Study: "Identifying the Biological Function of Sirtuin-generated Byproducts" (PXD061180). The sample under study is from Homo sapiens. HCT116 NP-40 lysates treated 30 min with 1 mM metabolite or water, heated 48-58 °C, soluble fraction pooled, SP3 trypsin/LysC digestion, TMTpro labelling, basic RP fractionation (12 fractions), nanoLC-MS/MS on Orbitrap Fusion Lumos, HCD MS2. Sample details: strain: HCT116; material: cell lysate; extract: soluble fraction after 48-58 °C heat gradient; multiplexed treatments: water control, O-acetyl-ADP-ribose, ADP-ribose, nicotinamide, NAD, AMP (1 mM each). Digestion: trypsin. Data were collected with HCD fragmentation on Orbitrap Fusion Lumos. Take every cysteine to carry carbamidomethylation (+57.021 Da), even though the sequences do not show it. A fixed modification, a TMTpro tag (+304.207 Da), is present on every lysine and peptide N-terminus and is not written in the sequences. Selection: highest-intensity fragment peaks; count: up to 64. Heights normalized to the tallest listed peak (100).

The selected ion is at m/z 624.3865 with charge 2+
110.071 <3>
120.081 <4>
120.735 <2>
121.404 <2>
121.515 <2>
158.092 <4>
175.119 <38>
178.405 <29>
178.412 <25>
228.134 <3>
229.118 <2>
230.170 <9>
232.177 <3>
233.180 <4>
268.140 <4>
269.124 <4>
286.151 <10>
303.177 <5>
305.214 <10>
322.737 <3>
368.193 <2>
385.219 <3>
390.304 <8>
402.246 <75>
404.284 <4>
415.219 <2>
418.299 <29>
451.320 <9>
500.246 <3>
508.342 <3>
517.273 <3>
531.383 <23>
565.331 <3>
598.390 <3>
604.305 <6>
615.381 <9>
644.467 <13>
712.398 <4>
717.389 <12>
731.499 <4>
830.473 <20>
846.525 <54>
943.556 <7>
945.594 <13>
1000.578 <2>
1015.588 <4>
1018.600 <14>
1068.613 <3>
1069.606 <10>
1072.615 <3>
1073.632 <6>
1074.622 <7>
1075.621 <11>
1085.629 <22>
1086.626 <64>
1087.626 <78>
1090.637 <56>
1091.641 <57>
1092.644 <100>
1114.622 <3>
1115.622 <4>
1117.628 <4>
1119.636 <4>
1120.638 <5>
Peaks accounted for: 175.119 -> y1 +R, 303.177 -> y2 +Q, 402.246 -> y3 +V, 517.273 -> y4 +D, 604.305 -> y5 +S, 717.389 -> y6 +L, 830.473 -> y7 +I, 418.299 -> b1 +L, 531.383 -> b2 +I, 644.467 -> b3 +L, 731.499 -> b4 +S, 846.525 -> b5 +D, 945.594 -> b6 +V, 158.092 -> y1-17, 286.151 -> y2-17, 385.219 -> y3-17, 500.246 -> y4-17, 390.304 -> a1, 615.381 -> precursor-18^2+, 415.219 -> int LSDV, 305.214 -> cleaved tag
Candidate: LILSDVQR
Match probability: 99%
Also possible: n/a
Elemental formula: C49[13C]7H99N13[15N]2O16
Calculated monoisotopic mass: 1246.7570 Da
Intensity explained: 37%
Cleavages seen: 7 of 7
Source protein: Enhancer of mRNA-decapping protein 4 (EDC4, Q6P2E9)
Protein's organism: Homo sapiens
Observed mass: 1246.758 Da
Peptide ends: one end was not made by the enzyme
Stretches of unproven order: none